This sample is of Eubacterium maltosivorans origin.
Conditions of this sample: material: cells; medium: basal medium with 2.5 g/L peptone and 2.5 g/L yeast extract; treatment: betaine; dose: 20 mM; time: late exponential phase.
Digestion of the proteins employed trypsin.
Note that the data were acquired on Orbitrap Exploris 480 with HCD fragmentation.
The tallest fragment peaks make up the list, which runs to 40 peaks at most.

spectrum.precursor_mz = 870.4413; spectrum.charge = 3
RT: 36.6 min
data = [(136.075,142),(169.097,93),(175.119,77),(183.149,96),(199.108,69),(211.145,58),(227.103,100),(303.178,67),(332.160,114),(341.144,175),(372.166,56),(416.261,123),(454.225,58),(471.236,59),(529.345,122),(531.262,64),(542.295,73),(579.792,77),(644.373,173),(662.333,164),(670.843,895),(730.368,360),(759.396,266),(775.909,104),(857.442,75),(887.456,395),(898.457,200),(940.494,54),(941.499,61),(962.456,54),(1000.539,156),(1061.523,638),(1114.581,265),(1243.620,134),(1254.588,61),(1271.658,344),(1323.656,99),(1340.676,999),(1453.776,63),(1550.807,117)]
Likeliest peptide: not identified
Measured neutral mass: 2608.302 Da